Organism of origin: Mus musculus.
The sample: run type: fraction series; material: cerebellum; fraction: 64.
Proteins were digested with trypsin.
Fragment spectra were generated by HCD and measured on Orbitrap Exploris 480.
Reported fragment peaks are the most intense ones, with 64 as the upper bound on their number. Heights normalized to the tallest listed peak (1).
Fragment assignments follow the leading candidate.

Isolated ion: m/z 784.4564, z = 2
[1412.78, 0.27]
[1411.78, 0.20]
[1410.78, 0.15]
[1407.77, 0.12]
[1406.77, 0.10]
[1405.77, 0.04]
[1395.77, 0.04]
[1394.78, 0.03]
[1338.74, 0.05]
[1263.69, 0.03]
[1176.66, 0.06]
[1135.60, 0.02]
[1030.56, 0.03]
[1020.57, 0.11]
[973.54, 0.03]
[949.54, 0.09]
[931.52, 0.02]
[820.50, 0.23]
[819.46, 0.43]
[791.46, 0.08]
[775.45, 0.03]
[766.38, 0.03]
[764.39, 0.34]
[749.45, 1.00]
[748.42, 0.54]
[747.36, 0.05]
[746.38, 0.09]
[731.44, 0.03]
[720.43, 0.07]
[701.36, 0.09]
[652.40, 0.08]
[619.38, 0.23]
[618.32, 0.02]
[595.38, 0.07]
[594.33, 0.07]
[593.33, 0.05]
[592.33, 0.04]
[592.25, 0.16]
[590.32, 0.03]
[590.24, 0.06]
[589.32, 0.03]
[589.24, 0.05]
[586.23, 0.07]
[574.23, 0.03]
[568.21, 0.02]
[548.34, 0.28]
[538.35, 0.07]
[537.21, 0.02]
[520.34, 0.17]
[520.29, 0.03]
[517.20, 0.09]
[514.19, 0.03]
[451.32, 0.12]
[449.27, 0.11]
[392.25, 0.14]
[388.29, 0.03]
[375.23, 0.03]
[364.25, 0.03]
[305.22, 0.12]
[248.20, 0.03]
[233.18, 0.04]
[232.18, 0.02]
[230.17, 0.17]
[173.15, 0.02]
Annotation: 451.32 -> y1; 538.35 -> y2; 595.38 -> y3; 652.40 -> y4; 749.45 -> y5; 375.23 -> y5++; 820.50 -> y6; 949.54 -> y7; 1020.57 -> y8; 1176.66 -> y10; 392.25 -> b1; 449.27 -> b2; 548.34 -> b3; 619.38 -> b4; 748.42 -> b5; 819.46 -> b6; 973.54 -> b8; 1030.56 -> b9; 731.44 -> y5-H2O; 931.52 -> y7-H2O; 364.25 -> a1; 520.34 -> a3; 720.43 -> a5; 791.46 -> a6; 775.45 -> prec-H2O++; 305.22 -> intact tag
Best hit: (tmtpro)-SGVAEAPGGSK(tmtpro)
Conf.: very high
PTMs: a TMTpro tag on the N-terminus and a TMTpro tag on K11
Theoretical neutral mass: 1566.8863 Da
Precursor error: +7.6 ppm
Intensity explained: 61%
Bonds covered: 10 of 10
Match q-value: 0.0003
Organism: Mus musculus
Order not fixed by the main ion series: none